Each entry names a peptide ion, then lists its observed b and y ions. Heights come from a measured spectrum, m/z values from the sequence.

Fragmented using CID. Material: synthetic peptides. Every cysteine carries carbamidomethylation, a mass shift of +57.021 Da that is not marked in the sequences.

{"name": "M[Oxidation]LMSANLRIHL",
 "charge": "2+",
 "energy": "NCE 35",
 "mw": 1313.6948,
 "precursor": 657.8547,
 "peaks": {"261.127": [16.0, "b2"], "269.161": [12.2, "y2"], "326.219": [0.8, "y5++"], "382.245": [6.7, "y3"], "383.240": [2.0, "y6++"], "392.167": [17.2, "b3"], "418.759": [1.2, "y7++"], "462.275": [4.1, "y8++"], "467.236": [3.1, "b8++"], "479.199": [4.3, "b4"], "523.778": [3.5, "b9++"], "527.795": [28.3, "y9++"], "538.346": [19.0, "y4"], "550.236": [2.1, "b5"], "584.337": [9.0, "y10++"], "592.307": [100.0, "b10++"], "651.430": [9.4, "y5"], "664.279": [0.8, "b6"], "765.473": [16.9, "y6"], "777.363": [4.1, "b7"], "836.510": [18.1, "y7"], "923.542": [51.7, "y8"], "933.464": [13.8, "b8"], "1046.549": [28.6, "b9"], "1054.583": [27.9, "y9"], "1167.667": [1.9, "y10"], "1183.607": [0.3, "b10"]}}

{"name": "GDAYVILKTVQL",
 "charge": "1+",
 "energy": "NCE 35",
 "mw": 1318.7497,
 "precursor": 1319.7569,
 "peaks": {"407.156": [1.2, "b4"], "460.277": [1.5, "y4"], "506.225": [6.6, "b5"], "588.372": [12.6, "y5"], "619.309": [30.0, "b6"], "701.456": [14.1, "y6"], "732.393": [43.0, "b7"], "814.540": [8.2, "y7"], "860.488": [22.4, "b8"], "913.608": [3.0, "y8"], "961.535": [69.3, "b9"], "1060.604": [76.9, "b10"], "1076.671": [3.7, "y9"], "1147.708": [27.4, "y10"], "1188.662": [100.0, "b11"], "1262.735": [1.4, "y11"]}}

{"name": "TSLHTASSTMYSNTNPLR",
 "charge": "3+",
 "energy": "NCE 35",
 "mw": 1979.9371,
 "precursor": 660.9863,
 "peaks": {"189.087": [0.2, "b2"], "193.132": [0.1, "y3++"], "220.119": [0.1, "b4++"], "250.153": [0.7, "y4++"], "288.203": [7.0, "y2"], "300.677": [2.2, "y5++"], "302.171": [1.5, "b3"], "306.161": [0.3, "b6++"], "349.677": [3.8, "b7++"], "357.698": [2.9, "y6++"], "385.256": [76.4, "y3"], "393.193": [4.0, "b8++"], "401.214": [12.8, "y7++"], "439.230": [4.7, "b4"], "443.717": [7.4, "b9++"], "482.746": [65.4, "y8++"], "499.299": [57.3, "y4"], "509.237": [42.2, "b10++"], "540.278": [8.2, "b5"], "548.266": [25.5, "y9++"], "590.769": [56.6, "b11++"], "600.346": [51.6, "y5"], "611.315": [10.1, "b6"], "634.285": [30.0, "b12++"], "642.306": [4.9, "y11++"], "685.822": [4.5, "y12++"], "691.306": [32.6, "b13++"], "698.347": [12.9, "b7"], "714.389": [53.7, "y6"], "721.341": [2.2, "y13++"], "771.865": [4.9, "y14++"], "785.379": [22.4, "b8"], "801.421": [100.0, "y7"], "847.378": [6.6, "b16++"], "886.427": [39.0, "b9"], "896.936": [3.2, "y16++"], "964.485": [65.3, "y8"], "1017.467": [54.8, "b10"], "1095.525": [9.2, "y9"], "1180.530": [15.3, "b11"], "1196.573": [0.5, "y10"], "1267.562": [4.7, "b12"], "1381.605": [1.6, "b13"], "1482.653": [0.2, "b14"], "1542.722": [0.1, "y14"]}}

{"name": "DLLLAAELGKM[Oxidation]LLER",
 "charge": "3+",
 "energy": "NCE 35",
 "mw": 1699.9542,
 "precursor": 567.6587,
 "peaks": {"175.119": [0.3, "y1"], "209.126": [0.1, "y3++"], "229.118": [11.9, "b2"], "265.668": [0.2, "y4++"], "304.162": [3.0, "y2"], "339.186": [0.3, "y5++"], "342.202": [10.2, "b3"], "403.234": [1.3, "y6++"], "417.246": [5.1, "y3"], "431.744": [3.0, "y7++"], "455.286": [6.0, "b4"], "488.286": [1.0, "y8++"], "512.805": [1.7, "b10++"], "526.324": [3.3, "b5"], "530.330": [1.9, "y4"], "552.808": [3.5, "y9++"], "586.323": [7.6, "b11++"], "588.326": [11.1, "y10++"], "597.361": [1.4, "b6"], "623.845": [37.2, "y11++"], "642.865": [3.6, "b12++"], "677.365": [3.2, "y5"], "680.387": [66.5, "y12++"], "699.407": [4.4, "b13++"], "726.403": [0.6, "b7"], "736.929": [100.0, "y13++"], "763.929": [1.1, "b14++"], "793.471": [0.2, "y14++"], "839.487": [1.1, "b8"], "862.482": [0.1, "y7"], "896.509": [0.5, "b9"], "1024.604": [0.4, "b10"], "1171.639": [0.9, "b11"], "1284.723": [0.2, "b12"]}}

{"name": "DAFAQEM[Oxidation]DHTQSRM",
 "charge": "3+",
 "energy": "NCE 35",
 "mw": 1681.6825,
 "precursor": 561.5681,
 "peaks": {"187.071": [9.2, "b2"], "197.099": [1.0, "y3++"], "261.129": [1.1, "y4++"], "306.159": [1.2, "y2"], "311.652": [1.1, "y5++"], "334.140": [15.0, "b3"], "380.182": [0.7, "y6++"], "393.191": [0.7, "y3"], "405.177": [8.8, "b4"], "437.695": [1.7, "y7++"], "511.213": [10.9, "y8++"], "531.203": [5.7, "b9++"], "575.734": [25.3, "y9++"], "581.727": [1.9, "b10++"], "622.298": [1.1, "y5"], "639.764": [60.5, "y10++"], "645.756": [5.6, "b11++"], "662.278": [3.9, "b6"], "675.282": [76.4, "y11++"], "689.272": [4.4, "b12++"], "748.816": [100.0, "y12++"], "759.357": [5.2, "y6"], "767.323": [4.8, "b13++"], "784.335": [0.6, "y13++"], "809.313": [3.4, "b7"], "874.384": [0.3, "y7"], "924.340": [0.1, "b8"], "1021.419": [0.2, "y8"], "1150.462": [0.1, "y9"], "1162.447": [0.1, "b10"], "1290.505": [0.1, "b11"], "1377.538": [0.2, "b12"]}}

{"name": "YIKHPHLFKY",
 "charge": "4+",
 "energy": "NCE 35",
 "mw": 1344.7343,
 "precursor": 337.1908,
 "peaks": {"181.441": [0.1, "b4+++"], "182.081": [6.6, "y1"], "203.128": [0.8, "b3++"], "213.792": [0.1, "b5+++"], "229.126": [3.3, "y3++"], "236.467": [0.9, "y5+++"], "259.478": [7.5, "b6+++"], "268.818": [3.4, "y6+++"], "271.658": [12.8, "b4++"], "277.155": [7.5, "b2"], "285.668": [29.7, "y4++"], "297.173": [1.1, "b7+++"], "310.176": [4.5, "y2"], "314.505": [9.3, "y7+++"], "320.184": [1.1, "b5++"], "346.196": [1.5, "b8+++"], "354.197": [3.5, "y5++"], "357.203": [10.7, "y8+++"], "388.714": [17.2, "b6++"], "388.894": [17.2, "b9+++"], "394.898": [100.0, "y9+++"], "402.724": [37.1, "y6++"], "405.250": [0.8, "b3"], "445.256": [3.5, "b7++"], "457.245": [14.9, "y3"], "471.253": [8.3, "y7++"], "518.790": [4.6, "b8++"], "535.301": [2.5, "y8++"], "542.309": [1.3, "b4"], "570.329": [4.5, "y4"], "591.843": [0.1, "y9++"], "639.361": [0.1, "b5"], "707.388": [0.8, "y5"], "804.440": [0.1, "y6"], "941.499": [0.1, "y7"]}}

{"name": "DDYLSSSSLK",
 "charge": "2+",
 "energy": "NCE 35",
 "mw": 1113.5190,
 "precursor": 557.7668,
 "peaks": {"231.061": [9.0, "b2"], "260.197": [1.1, "y2"], "261.150": [0.3, "y5++"], "347.229": [5.0, "y3"], "361.208": [0.2, "y7++"], "394.124": [39.5, "b3"], "434.261": [9.9, "y4"], "442.740": [13.0, "y8++"], "500.253": [1.0, "y9++"], "507.209": [46.3, "b4"], "521.293": [23.1, "y5"], "594.241": [13.4, "b5"], "608.325": [100.0, "y6"], "681.273": [2.6, "b6"], "721.409": [54.0, "y7"], "768.305": [2.6, "b7"], "855.337": [0.9, "b8"], "884.472": [33.3, "y8"], "968.421": [2.1, "b9"]}}

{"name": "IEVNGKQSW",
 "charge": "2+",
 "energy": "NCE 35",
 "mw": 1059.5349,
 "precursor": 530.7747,
 "peaks": {"205.097": [44.8, "y1"], "243.134": [42.2, "b2"], "292.129": [13.6, "y2"], "303.156": [1.5, "y5++"], "321.184": [0.3, "b6++"], "342.202": [10.7, "b3"], "360.177": [1.1, "y6++"], "385.214": [2.0, "b7++"], "409.711": [11.0, "y7++"], "428.730": [100.0, "b8++"], "456.245": [9.1, "b4"], "474.233": [6.6, "y8++"], "513.267": [41.3, "b5"], "548.283": [4.9, "y4"], "605.304": [16.8, "y5"], "641.362": [4.6, "b6"], "719.347": [35.2, "y6"], "769.420": [12.5, "b7"], "818.416": [65.3, "y7"], "856.452": [79.5, "b8"], "947.458": [3.3, "y8"]}}

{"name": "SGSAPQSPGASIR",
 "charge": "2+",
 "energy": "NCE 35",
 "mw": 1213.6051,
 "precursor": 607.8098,
 "peaks": {"175.119": [0.5, "y1"], "232.093": [1.8, "b3"], "288.203": [1.2, "y2"], "300.677": [0.3, "y6++"], "303.130": [6.4, "b4"], "344.193": [0.2, "y7++"], "375.235": [6.0, "y3"], "400.183": [0.9, "b5"], "408.222": [0.8, "y8++"], "446.272": [1.7, "y4"], "456.749": [100.0, "y9++"], "492.267": [11.6, "y10++"], "503.294": [1.9, "y5"], "528.241": [4.7, "b6"], "535.783": [2.5, "y11++"], "564.294": [0.8, "y12++"], "600.346": [30.3, "y6"], "615.273": [1.6, "b7"], "687.378": [19.8, "y7"], "712.326": [0.7, "b8"], "769.348": [0.7, "b9"], "815.437": [3.8, "y8"], "840.385": [3.1, "b10"], "912.490": [56.5, "y9"], "927.417": [1.3, "b11"], "983.527": [1.0, "y10"], "1040.501": [1.7, "b12"], "1070.559": [0.2, "y11"], "1127.580": [0.1, "y12"]}}

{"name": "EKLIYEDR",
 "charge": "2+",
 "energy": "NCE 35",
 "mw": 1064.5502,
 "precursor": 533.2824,
 "peaks": {"175.119": [12.0, "y1"], "242.660": [0.1, "b4++"], "258.145": [12.4, "b2"], "290.146": [9.7, "y2"], "348.172": [0.1, "y5++"], "371.229": [29.6, "b3"], "419.188": [16.6, "y3"], "446.227": [0.5, "b7++"], "468.761": [22.1, "y7++"], "484.313": [20.7, "b4"], "582.252": [100.0, "y4"], "647.376": [3.0, "b5"], "695.336": [61.2, "y5"], "776.419": [2.4, "b6"], "808.420": [88.9, "y6"], "891.446": [15.7, "b7"], "936.515": [0.8, "y7"]}}

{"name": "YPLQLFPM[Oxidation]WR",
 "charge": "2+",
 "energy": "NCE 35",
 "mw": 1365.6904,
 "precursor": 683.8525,
 "peaks": {"261.123": [10.4, "b2"], "361.198": [2.5, "y2"], "374.207": [10.2, "b3"], "376.681": [1.0, "y5++"], "433.223": [0.7, "y6++"], "497.252": [2.7, "y7++"], "502.266": [23.8, "b4"], "508.234": [4.2, "y3"], "553.794": [6.7, "y8++"], "602.321": [47.8, "y9++"], "605.286": [96.8, "y4"], "615.350": [28.7, "b5"], "752.355": [100.0, "y5"], "762.419": [34.4, "b6"], "859.471": [0.9, "b7"], "865.439": [78.5, "y6"], "993.497": [53.3, "y7"], "1006.507": [3.6, "b8"], "1106.582": [28.7, "y8"], "1192.586": [2.9, "b9"], "1203.634": [0.9, "y9"]}}

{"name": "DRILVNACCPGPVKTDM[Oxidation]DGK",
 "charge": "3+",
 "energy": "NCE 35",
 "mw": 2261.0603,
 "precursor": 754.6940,
 "peaks": {"233.602": [0.7, "y4++"], "272.135": [2.0, "b2"], "291.115": [0.3, "y5++"], "299.190": [1.2, "b5++"], "319.161": [2.9, "y3"], "356.211": [5.1, "b6++"], "385.219": [3.0, "b3"], "391.730": [12.2, "b7++"], "455.221": [0.8, "y8++"], "466.197": [16.4, "y4"], "471.745": [9.3, "b8++"], "498.303": [11.9, "b4"], "503.747": [6.2, "y9++"], "532.258": [7.4, "y10++"], "580.784": [28.6, "y11++"], "581.224": [18.7, "y5"], "597.372": [17.0, "b5"], "600.287": [4.4, "b10++"], "628.797": [7.2, "b11++"], "660.800": [7.0, "y12++"], "677.324": [5.6, "b12++"], "682.271": [14.9, "y6"], "711.415": [23.0, "b6"], "726.858": [10.7, "b13++"], "776.334": [2.7, "y14++"], "782.452": [18.8, "b7"], "810.366": [10.4, "y7"], "833.355": [10.6, "y15++"], "841.429": [14.9, "b15++"], "882.889": [7.1, "y16++"], "898.943": [70.5, "b16++"], "909.435": [3.3, "y8"], "939.431": [24.8, "y17++"], "942.483": [34.7, "b8"], "972.460": [13.0, "b17++"], "995.973": [4.5, "y18++"], "1006.487": [18.5, "y9"], "1029.974": [100.0, "b18++"], "1058.485": [8.4, "b19++"], "1063.509": [9.9, "y10"], "1074.024": [0.8, "y19++"], "1102.513": [33.3, "b9"], "1160.562": [35.4, "y11"], "1199.566": [1.8, "b10"], "1256.587": [10.0, "b11"], "1320.592": [2.5, "y12"], "1353.640": [0.3, "b12"], "1452.709": [4.4, "b13"], "1551.660": [0.5, "y14"]}}